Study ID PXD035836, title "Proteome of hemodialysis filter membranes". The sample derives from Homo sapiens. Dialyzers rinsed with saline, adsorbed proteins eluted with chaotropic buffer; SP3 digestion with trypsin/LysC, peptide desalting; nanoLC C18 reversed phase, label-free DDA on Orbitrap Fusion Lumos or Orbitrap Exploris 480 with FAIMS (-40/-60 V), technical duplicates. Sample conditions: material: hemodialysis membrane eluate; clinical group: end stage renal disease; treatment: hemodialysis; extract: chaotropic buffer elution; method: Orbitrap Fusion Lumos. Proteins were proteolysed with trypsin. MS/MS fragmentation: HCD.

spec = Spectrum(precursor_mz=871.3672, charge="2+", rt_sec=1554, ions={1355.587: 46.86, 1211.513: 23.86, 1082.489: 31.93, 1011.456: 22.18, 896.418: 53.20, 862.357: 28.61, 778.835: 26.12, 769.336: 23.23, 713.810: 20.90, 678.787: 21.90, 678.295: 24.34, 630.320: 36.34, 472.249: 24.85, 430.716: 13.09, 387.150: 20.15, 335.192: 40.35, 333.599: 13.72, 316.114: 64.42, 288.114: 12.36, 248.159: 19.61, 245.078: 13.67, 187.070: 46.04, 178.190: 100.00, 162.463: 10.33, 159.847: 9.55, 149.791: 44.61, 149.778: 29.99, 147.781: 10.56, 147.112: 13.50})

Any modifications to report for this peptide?
Modifications to report: none.

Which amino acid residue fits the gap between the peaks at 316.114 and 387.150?
The match is alanine (A): gap 71.036, residue mass 71.037.

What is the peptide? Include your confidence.
ADEAGSEADHEGTHSTK
Match probability: 99%

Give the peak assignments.
y1	147.112
b2	187.070
internal DE	245.078
y2	248.159
a3	288.114
b3	316.114
y3	335.192
b4	387.150
y4	472.249
y6	630.320
y13 2+	678.295
y14 2+	713.810
y15-H2O 2+	769.336
precursor-H2O 2+	862.357
y8	896.418
y9	1011.456
y10	1082.489
y11	1211.513
y13	1355.587

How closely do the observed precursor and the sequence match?
Theoretical m/z 871.3666; mass error +0.7 ppm.